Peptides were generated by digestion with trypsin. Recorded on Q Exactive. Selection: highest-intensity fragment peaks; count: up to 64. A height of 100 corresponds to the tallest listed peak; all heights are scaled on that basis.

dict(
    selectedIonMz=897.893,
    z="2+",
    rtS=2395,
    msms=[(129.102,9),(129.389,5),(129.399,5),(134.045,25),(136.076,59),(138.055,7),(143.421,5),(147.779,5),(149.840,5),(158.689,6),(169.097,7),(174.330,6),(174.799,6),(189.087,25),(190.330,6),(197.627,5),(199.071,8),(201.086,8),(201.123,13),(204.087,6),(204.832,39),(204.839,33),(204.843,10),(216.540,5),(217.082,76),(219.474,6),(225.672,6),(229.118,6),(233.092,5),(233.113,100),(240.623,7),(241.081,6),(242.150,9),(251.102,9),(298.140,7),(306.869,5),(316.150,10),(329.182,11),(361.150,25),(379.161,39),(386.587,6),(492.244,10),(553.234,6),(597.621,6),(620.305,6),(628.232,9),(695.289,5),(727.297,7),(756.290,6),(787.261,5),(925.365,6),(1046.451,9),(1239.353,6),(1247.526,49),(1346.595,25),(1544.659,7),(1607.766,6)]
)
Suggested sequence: YSQLQSSHDSNVSEVD
Certainty: 99%
Explained intensity: 65% | Precursor neutral mass: 1793.771 Da | Peptide ends: one end was not made by the enzyme
Ion assignments: 134.05: y1, 233.11: y2, 251.10: b2, 379.16: b3, 492.24: b4, 620.31: b5, 1046.45: b9, 1247.53: b11, 1346.60: b12, 233.09: b2-H2O, 361.15: b3-H2O, 189.09: int SE-CO, 199.07: int SE-H2O, 201.12: int EV-CO, 217.08: int SE, 229.12: int EV, 242.15: int QL, 298.14: int VSE-H2O, 316.15: int VSE, 329.18: int SQL, 136.08: Imm-Y